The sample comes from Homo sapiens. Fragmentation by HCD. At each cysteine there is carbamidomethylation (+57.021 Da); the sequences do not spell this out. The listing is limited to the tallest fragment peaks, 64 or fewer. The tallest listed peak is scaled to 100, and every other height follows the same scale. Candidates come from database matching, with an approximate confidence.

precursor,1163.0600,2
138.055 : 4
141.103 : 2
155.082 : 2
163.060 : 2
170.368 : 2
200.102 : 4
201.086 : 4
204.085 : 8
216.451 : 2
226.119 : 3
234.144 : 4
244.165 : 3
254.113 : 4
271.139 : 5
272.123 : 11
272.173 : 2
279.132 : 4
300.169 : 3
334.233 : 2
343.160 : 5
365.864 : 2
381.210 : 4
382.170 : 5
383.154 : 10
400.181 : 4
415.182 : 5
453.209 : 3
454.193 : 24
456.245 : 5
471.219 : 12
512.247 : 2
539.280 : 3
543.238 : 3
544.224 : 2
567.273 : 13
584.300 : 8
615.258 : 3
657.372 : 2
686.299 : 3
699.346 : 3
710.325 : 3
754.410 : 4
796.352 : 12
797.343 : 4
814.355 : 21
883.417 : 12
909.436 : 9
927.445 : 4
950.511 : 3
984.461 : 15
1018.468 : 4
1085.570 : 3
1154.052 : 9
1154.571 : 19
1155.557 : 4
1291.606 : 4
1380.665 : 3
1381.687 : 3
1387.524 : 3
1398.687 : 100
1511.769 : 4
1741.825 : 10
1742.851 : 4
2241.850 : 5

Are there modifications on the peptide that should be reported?
Modifications to report: none.

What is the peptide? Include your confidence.
QAAEAIDDIPFGITSNSDVFSK (high)

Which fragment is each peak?
200.10: b2+; 201.09: int. AE; 234.14: y2+; 254.11: b3-NH3+; 271.14: b3+; 272.12: int. AAE; 343.16: int. AAEA; 381.21: y3+; 382.17: b4-H2O+; 383.15: b4-NH3+; 400.18: b4+; 415.18: int. AIDD; 453.21: b5-H2O+; 454.19: b5-NH3+; 471.22: b5+; 567.27: b6-NH3+; 584.30: b6+; 796.35: b8-H2O+; 814.36: b8+; 883.42: y8+; 909.44: b9-H2O+; 927.45: b9+; 984.46: y9+; 1154.05: p-H2O++; 1154.57: y11+; 1380.67: y13-H2O+; 1398.69: y13+; 1511.77: y14+; 1741.83: y16+